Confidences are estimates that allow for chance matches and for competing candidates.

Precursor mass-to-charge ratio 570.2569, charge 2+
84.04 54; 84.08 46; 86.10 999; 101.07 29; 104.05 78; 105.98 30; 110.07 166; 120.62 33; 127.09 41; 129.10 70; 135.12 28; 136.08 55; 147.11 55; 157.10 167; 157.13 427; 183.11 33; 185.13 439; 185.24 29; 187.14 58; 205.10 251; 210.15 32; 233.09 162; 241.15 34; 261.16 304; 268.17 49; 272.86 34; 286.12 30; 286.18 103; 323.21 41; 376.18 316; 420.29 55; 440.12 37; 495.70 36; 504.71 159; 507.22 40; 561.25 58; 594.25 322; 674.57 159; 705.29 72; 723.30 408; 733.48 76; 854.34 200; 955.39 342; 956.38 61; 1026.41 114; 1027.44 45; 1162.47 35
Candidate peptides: {"LATMESMN[Deamidated]GGK": "99%"}
Modifications: deamidation on N8
Elemental formula: C45H78N12O18S2
Monoisotopic mass: 1138.4998 Da
Precursor error: -0.5 ppm
Source protein: Aldehyde dehydrogenase 1A1 (ALDH1A1, P00352)
Residues: 103-113
Organism: Homo sapiens
Neutral mass: 1138.499 Da
Ions assigned: 84.04 = Imm-E-18 | 84.08 = Imm-K-17 | 86.10 = Imm-L/I | 104.05 = Imm-M | 129.10 = y1-18 | 147.11 = y1 | 157.13 = a2 | 185.13 = b2 | 205.10 = int(TM-28) | 233.09 = int(TM) | 261.16 = y3 | 268.17 = b3-18 | 286.18 = b3 | 376.18 = y4 | 504.71 = y10-18(2+) | 507.22 = y5 | 561.25 = prec-18(2+) | 594.25 = y6 | 705.29 = y7-18 | 723.30 = y7 | 854.34 = y8 | 955.39 = y9 | 1026.41 = y10

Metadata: The specimen is from Homo sapiens. The peptide ions were fragmented by HCD.